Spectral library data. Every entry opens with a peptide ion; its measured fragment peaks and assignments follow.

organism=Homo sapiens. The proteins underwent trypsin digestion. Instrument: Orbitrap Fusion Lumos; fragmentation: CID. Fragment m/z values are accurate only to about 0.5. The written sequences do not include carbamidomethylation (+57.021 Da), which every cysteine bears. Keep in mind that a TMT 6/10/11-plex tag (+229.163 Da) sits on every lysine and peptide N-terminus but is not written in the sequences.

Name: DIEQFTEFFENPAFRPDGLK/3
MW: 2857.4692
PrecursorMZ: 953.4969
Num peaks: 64
376.2 6 y_1
546.4 43 y_3
547.4 7 y_3 M+1
587.3 10 b_3
615.6 6 y_9^2
663.9 11 y_10-NH3^2 or y_10-H2O^2
672.2 14 y_10^2
673.0 22
715.4 7 b_4
716.5 5
758.5 12 y_5
806.8 8
810.8 5
821.4 7
838.6 5
855.8 5
862.5 9 b_5
875.7 6
882.2 6
884.2 16 y_13^2
885.1 6
889.0 6
905.0 5
922.1 12
935.8 7
936.4 5
939.1 7
940.0 6
940.8 10
963.4 5 b_6
984.7 6
999.2 10 y_15^2
1016.7 9
1022.1 6
1051.3 11 b_15^2
1052.4 8
1066.7 7
1073.2 14
1074.5 6 b_7-H2O
1092.6 18 b_7
1093.4 9 b_7 M+1
1128.3 11
1136.3 5
1137.1 13
1148.6 8
1157.3 100 b_17^2
1158.0 21
1201.5 7
1212.7 6 y_9-NH3
1229.6 6
1239.6 9 b_8
1242.5 5
1249.6 5
1251.3 7
1257.8 21 y_19^2
1315.5 9
1342.8 14
1343.7 12
1351.4 30
1352.3 20
1353.2 18
1515.8 7 b_10
1516.6 6 b_10 M+1
1629.7 6 b_11
Posterior probability: 0.99